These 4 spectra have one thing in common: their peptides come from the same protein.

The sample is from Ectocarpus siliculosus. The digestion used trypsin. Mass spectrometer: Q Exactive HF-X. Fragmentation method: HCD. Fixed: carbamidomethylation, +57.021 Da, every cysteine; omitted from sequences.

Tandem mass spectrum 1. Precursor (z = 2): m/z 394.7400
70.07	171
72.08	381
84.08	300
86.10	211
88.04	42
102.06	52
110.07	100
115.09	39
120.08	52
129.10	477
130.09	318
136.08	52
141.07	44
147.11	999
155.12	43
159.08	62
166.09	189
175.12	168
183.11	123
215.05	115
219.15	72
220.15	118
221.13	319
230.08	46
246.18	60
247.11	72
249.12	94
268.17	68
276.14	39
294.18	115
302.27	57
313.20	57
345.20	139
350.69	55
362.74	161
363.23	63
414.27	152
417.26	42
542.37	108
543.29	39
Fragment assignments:
70.07  imm(P)
72.08  imm(V)
84.08  imm(K-NH3)
129.10  y1-H2O
130.09  y1-NH3
147.11  y1
183.11  b2-CH4SO
246.18  y2
247.11  b2
268.17  int PAV
276.14  int M[Oxidation]K
313.20  y6-CH4SO 2+
345.20  y6 2+
362.74  precursor-CH4SO 2+
414.27  y4
542.37  y5
543.29  b5
Putative peptide: VM[Oxidation]KPAVK
Est. probability: 98%
Lower-ranked matches: nothing close

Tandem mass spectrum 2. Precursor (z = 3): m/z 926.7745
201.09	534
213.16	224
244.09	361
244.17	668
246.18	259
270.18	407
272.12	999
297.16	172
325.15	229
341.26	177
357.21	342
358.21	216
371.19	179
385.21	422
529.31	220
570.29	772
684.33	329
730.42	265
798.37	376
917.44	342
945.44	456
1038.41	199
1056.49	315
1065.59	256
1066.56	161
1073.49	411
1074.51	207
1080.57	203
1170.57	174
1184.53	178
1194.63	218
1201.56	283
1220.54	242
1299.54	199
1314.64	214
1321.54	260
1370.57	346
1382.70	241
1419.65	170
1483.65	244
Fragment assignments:
201.09  b2
213.16  int IV
244.09  int EN
244.17  y2
272.12  b3
357.21  a4
358.21  y3
385.21  b4
570.29  y5
684.33  y6
798.37  y7
945.44  y8
1056.49  y9-NH3
1073.49  y9
1170.57  b12
1184.53  y10-NH3
1201.56  y10
1314.64  y11
Putative peptide: AEAIVSDLGENAFM[Oxidation]LQQFNNPDNPK
Est. probability: 99%
Lower-ranked matches: nothing close

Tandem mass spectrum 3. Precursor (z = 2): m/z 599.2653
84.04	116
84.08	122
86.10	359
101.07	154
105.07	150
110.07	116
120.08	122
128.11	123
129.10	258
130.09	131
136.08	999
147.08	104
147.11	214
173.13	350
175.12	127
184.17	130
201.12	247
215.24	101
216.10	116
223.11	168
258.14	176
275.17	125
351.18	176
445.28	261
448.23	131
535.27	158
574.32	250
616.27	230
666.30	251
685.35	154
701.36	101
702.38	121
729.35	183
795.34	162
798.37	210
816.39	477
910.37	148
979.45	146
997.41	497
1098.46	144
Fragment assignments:
84.04  imm(E-H2O)
173.13  a2
175.12  y1
201.12  b2
448.23  y4
666.30  y6
795.34  y7
910.37  y8
997.41  y9
1098.46  y10
Putative peptide: VTSDESMAMAR
Est. probability: 99%
Lower-ranked matches: nothing close
Looks chimeric with: SQDREISYNQEGLQK (3+, m/z 598.96): y1 147.11, b2 216.10, y2 275.17, y4 445.28, y5 574.32, b5 616.27, y6 702.38, b6 729.35, b8 979.45

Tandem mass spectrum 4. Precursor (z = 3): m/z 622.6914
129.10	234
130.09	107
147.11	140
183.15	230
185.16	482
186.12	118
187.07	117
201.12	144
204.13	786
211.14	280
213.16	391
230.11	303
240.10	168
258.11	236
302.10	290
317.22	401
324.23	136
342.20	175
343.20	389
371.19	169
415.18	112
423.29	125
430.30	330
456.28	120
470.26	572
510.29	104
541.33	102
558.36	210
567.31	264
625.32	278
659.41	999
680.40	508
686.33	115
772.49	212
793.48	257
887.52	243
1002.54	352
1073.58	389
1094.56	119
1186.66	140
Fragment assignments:
129.10  y1-H2O
130.09  y1-NH3
147.11  y1
183.15  int PL-CO
185.16  a2
186.12  y2-H2O
187.07  int AD
204.13  y2
211.14  int PL
213.16  b2
230.11  int TQ
240.10  int EQ-H2O
258.11  int EQ
302.10  int ADD
317.22  y3
324.23  int PLI
342.20  b3
343.20  int ITQ
371.19  int LEQ
415.18  int IADD
430.30  y4
456.28  int ITQL
470.26  b4
510.29  int PLIAD
541.33  y5-NH3
558.36  y5
567.31  b5
625.32  int PLIADD
659.41  y6
680.40  b6
772.49  y7
793.48  b7
887.52  y8
1002.54  y9
1073.58  y10
1094.56  b10
1186.66  y11
Putative peptide: VLEQPLIADDITQLIGK
Est. probability: 99%
Lower-ranked matches: nothing close

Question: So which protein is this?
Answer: Cysteine synthase (CYS, D7G5F6).

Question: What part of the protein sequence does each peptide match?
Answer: VLEQPLIADDITQLIGK (21-37), AEAIVSDLGENAFMLQQFNNPDNPK (154-178), VMKPAVK (218-224), VTSDESMAMAR (269-279).

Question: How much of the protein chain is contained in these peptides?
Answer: They cover 60 of 345 residues (17%).